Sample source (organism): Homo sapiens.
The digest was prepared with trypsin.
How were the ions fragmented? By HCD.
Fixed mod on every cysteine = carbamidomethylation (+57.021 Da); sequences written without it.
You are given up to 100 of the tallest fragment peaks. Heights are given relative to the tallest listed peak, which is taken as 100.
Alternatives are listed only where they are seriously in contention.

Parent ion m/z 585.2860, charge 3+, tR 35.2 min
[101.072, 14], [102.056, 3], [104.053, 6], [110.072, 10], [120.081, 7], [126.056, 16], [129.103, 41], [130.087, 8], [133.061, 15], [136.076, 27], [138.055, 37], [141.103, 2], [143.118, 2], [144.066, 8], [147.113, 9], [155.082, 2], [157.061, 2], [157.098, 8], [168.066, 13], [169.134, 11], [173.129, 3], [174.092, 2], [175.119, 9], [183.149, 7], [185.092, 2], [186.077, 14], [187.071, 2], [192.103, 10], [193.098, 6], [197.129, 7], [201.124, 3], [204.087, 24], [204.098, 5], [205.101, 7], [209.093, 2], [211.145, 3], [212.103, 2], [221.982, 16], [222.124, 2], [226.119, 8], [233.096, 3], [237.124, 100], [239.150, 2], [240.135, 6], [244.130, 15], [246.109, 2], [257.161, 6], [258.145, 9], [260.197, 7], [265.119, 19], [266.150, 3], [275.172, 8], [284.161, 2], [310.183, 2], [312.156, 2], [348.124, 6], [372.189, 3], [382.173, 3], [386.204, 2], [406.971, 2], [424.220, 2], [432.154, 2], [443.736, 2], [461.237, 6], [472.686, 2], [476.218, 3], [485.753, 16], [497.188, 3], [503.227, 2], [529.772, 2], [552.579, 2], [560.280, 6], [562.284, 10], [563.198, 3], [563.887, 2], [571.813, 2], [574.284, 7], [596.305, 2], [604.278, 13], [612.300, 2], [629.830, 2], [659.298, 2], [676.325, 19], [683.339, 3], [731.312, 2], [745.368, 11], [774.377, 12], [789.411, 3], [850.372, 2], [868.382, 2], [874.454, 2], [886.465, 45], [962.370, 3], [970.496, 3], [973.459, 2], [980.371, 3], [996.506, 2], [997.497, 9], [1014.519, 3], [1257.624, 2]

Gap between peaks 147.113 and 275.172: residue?
The peaks are 128.059 apart, matching glutamine (Q) with residue mass 128.059.

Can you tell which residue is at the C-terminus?
Lysine, K.

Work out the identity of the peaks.
- y1 +K, 147.11
- y2 +Q, 275.17
- y4 +GE, 461.24
- y5 +T, 562.28
- y6 +N, 676.33
- y7 +L, 789.41
- y8 +P, 886.47
- y8(2+), 443.74
- y9 +Q, 1014.52
- y10(2+) +K, 571.81
- y13(2+) +TMD, 745.37
- b2 +TY, 265.12
- b7, 868.38
- y1-H2O, 129.10
- y1-NH3, 130.09
- y2-H2O, 257.16
- y2-NH3, 258.15
- y3-H2O, 386.20
- y6-NH3, 659.30
- y9-H2O, 996.51
- y9-NH3, 997.50
- b7-H2O, 850.37
- a2, 237.12
- internal TMD, 348.12
- internal DKQ, 372.19
- internal TMDK, 476.22
- internal MDKQ, 503.23
- internal PLNTGE, 612.30
- Imm-Q, 101.07
- Imm-E, 102.06
- Imm-M, 104.05
- Imm-Y, 136.08

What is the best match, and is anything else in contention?
TYTMDKQPLNTGEQK - 99%

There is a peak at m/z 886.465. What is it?
The identity of the m/z 886.465 peak is y8: the last 8 residues (PLNTGEQK), charge 1+.

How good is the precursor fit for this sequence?
Against the calculated m/z of 585.2857, the error is +0.5 ppm.